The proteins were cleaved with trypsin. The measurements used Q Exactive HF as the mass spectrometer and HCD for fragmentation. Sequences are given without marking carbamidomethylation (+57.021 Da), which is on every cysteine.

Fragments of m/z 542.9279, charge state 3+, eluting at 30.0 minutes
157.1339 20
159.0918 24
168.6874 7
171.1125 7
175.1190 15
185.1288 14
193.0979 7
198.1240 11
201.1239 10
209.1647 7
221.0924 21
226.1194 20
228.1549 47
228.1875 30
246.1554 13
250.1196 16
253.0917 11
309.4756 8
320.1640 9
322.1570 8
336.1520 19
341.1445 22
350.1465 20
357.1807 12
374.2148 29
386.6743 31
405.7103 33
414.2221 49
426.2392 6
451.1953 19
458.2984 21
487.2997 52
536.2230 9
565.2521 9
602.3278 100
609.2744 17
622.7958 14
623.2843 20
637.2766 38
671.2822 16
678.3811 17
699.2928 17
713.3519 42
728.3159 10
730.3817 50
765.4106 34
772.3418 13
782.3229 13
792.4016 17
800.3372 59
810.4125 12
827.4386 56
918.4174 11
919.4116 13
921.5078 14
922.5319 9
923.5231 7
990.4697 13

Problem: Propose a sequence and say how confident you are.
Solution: TPDHWYPQDLQAR
Confidence: 99%
Other contenders: nothing close

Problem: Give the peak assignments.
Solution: [(175.1190, "y1"), (246.1554, "y2"), (374.2148, "y3"), (487.2997, "y4"), (602.3278, "y5"), (730.3817, "y6"), (827.4386, "y7"), (414.2221, "y7^2"), (451.1953, "b4"), (637.2766, "b5"), (800.3372, "b6"), (713.3519, "y6-NH3"), (357.1807, "y6-NH3^2"), (810.4125, "y7-NH3"), (405.7103, "y7-NH3^2"), (782.3229, "b6-H2O"), (171.1125, "a2"), (609.2744, "a5"), (772.3418, "a6"), (198.1240, "int. PQ-CO"), (226.1194, "int. PQ"), (253.0917, "int. DH"), (341.1445, "int. PQD"), (350.1465, "int. PDH"), (536.2230, "int. PDHW"), (699.2928, "int. PDHWY"), (159.0918, "imm. W")]